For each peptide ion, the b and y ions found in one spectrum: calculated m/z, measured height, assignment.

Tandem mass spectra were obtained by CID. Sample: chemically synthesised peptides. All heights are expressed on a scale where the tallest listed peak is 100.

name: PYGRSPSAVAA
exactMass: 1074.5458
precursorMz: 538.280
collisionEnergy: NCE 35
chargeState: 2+
m/z	интенсивность	отнесение
161.092	3	y2
260.160	1	y3
261.123	3	b2
373.185	3	b7^2
408.704	16	b8^2
458.238	80	b9^2
474.246	3	b4
493.756	100	b10^2
515.282	2	y6
561.278	2	b5
745.363	1	b7
815.437	6	y9
816.400	16	b8
915.468	15	b9

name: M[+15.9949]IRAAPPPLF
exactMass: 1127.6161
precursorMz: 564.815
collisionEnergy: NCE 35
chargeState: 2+
m/z	интенсивность	отнесение
166.086	2	y1
328.681	7	b6^2
376.223	5	y3
377.207	41	b7^2
417.228	1	b3
425.734	73	b8^2
473.276	24	y4
482.276	100	b9^2
488.265	2	b4
491.298	1	y9^2
559.302	20	b5
570.329	15	y5
641.366	1	y6
656.355	9	b6
753.408	3	b7
963.544	6	b9

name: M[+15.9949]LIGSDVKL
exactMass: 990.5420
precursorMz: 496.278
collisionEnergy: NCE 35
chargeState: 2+
m/z	интенсивность	отнесение
260.197	25	y2
261.127	42	b2
309.676	6	y6^2
359.265	47	y3
374.211	100	b3
422.761	6	y8^2
430.731	100	b8^2
431.232	42	b4
474.292	19	y4
518.264	3	b5
561.324	8	y5
618.346	100	y6
633.291	28	b6
731.430	83	y7
732.360	67	b7
844.514	3	y8
860.455	56	b8

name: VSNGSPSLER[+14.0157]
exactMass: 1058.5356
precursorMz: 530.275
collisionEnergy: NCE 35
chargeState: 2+
m/z	интенсивность	отнесение
187.108	4	b2
189.135	6	y1
301.151	3	b3
308.177	1	y5^2
318.177	7	y2
351.693	3	y6^2
358.172	7	b4
431.261	4	y3
437.225	21	y8^2
445.204	22	b5
480.741	18	y9^2
518.293	5	y4
615.346	100	y5
629.289	2	b7
702.378	16	y6
742.373	4	b8
759.400	19	y7
871.416	4	b9
873.442	18	y8
960.474	4	y9

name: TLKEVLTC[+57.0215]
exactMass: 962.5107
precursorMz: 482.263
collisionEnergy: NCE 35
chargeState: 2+
m/z	интенсивность	отнесение
179.048	47	y1
215.139	22	b2
280.096	87	y2
343.234	4	b3
375.197	4	y6^2
393.180	46	y3
472.277	9	b4
492.249	3	y4
571.345	53	b5
621.291	10	y5
684.429	100	b6
749.386	84	y6
785.477	77	b7

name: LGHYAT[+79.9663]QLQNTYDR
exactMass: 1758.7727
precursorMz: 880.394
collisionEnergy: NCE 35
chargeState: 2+
m/z	интенсивность	отнесение
290.146	7	y2
308.172	17	b3
426.176	1	b7^2
453.209	19	y3
455.225	6	y7^2
471.235	22	b4
482.718	2	b8^2
519.254	1	y8^2
542.272	29	b5
546.747	2	b9^2
554.257	31	y4
603.769	2	b10^2
609.761	1	y9^2
645.280	2	y10^2
654.293	3	b11^2
668.300	61	y5
723.286	11	b6
726.811	4	y11^2
735.824	3	b12^2
793.338	3	b13^2
795.341	100	y12^2
796.358	67	y6
823.852	31	y13^2
851.345	28	b7
909.442	58	y7
964.429	36	b8
1037.501	47	y8
1092.487	30	b9
1206.530	14	b10
1218.515	18	y9
1289.552	24	y10
1307.578	7	b11
1452.615	16	y11
1470.641	5	b12
1585.668	12	b13

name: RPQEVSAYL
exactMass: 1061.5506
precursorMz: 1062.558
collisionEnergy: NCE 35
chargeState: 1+
m/z	интенсивность	отнесение
382.220	3	b3
511.262	30	b4
610.331	12	b5
681.345	3	y6
697.363	14	b6
768.400	16	b7
809.404	2	y7
906.457	19	y8
931.463	100	b8

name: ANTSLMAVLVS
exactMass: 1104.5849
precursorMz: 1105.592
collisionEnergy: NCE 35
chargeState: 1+
m/z	интенсивность	отнесение
689.329	2	b7
788.397	12	b8
901.481	35	b9
920.512	3	y9
1000.550	100	b10

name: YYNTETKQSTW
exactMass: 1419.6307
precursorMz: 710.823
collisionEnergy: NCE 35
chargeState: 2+
m/z	интенсивность	отнесение
205.097	13	y1
306.145	37	y2
327.134	25	b2
375.693	2	y6^2
393.177	8	y3
441.177	18	b3
450.709	3	b7^2
490.738	9	y8^2
514.738	5	b8^2
521.235	22	y4
542.225	18	b4
547.759	5	y9^2
558.254	6	b9^2
608.778	33	b10^2
629.291	8	y10^2
649.330	42	y5
671.267	44	b5
750.378	100	y6
772.315	17	b6
879.421	36	y7
900.410	15	b7
980.468	38	y8
1028.468	37	b8
1094.511	62	y9
1115.500	52	b9
1216.548	81	b10
1257.575	2	y10

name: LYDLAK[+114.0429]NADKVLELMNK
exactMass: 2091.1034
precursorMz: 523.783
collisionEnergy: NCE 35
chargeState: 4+
m/z	интенсивность	отнесение
253.144	2	y4^2
261.156	4	y2
277.155	11	b2
374.207	5	y6^2
387.550	2	y10^3
392.182	19	b3
409.724	3	b6^2
423.741	1	y7^2
425.564	1	y11^3
449.242	3	b11^3
466.745	3	b7^2
486.937	6	b12^3
487.789	3	y8^2
502.264	4	b8^2
505.266	23	b4
506.277	27	y12^3
529.951	3	b13^3
545.302	19	y9^2
559.777	1	b9^2
567.645	18	b14^3
576.303	8	b5
580.821	10	y10^2
605.993	100	y15^3
611.326	1	b15^3
623.825	2	b10^2
634.323	22	y5
637.842	26	y11^2
660.347	47	y16^3
673.359	8	b11^2
729.901	4	b12^2
747.407	10	y6
758.911	5	y12^2
794.430	9	y13^2
818.441	1	b6
846.475	2	y7
850.972	4	y14^2